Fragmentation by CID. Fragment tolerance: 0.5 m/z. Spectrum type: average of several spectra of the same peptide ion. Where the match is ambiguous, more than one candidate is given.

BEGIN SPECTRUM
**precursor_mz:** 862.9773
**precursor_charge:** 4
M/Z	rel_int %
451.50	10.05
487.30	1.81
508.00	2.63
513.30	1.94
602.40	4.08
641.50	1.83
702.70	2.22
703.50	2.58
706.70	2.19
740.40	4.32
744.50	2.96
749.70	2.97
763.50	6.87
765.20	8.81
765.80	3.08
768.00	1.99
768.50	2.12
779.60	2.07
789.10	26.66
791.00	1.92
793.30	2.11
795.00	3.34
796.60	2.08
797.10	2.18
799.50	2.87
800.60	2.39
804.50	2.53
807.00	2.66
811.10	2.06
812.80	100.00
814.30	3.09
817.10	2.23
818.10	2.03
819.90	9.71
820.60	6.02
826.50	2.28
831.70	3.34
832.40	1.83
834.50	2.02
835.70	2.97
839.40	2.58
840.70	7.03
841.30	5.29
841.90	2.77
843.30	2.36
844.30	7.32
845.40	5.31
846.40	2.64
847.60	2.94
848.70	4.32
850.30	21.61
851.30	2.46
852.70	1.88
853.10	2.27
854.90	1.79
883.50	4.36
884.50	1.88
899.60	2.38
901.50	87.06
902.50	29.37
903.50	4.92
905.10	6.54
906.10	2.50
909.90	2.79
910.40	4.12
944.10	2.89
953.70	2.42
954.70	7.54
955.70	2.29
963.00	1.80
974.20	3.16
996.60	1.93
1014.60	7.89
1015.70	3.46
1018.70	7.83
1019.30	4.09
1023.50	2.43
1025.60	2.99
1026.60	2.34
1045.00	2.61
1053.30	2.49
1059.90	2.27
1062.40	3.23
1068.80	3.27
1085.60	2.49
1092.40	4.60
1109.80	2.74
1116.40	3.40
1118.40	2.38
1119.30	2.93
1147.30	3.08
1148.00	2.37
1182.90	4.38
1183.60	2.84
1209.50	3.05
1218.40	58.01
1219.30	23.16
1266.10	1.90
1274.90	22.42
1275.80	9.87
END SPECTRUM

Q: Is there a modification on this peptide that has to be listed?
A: Affirmative: oxidation on M12.

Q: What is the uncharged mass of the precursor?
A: By the relation M = (m/z − 1.00728) × 4, M is 3447.880 Da.

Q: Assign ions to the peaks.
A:
602.40: y(5)
703.50: y(6)
804.50: y(7)
901.50: y(8)
451.50: y(8)^2+
1014.60: y(9)
1085.60: y(10)
819.90: b(15)^2+
1218.40: b(24)^2+
1274.90: b(25)^2+
902.50: y(8) isotope
1015.70: y(9) isotope

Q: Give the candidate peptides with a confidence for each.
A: {"GIFPPQLEKPTM[+15.9949]AVIGLVQSLGAAIPTTDLQAR": "98%"}

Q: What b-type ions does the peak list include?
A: b15, b24 and b25.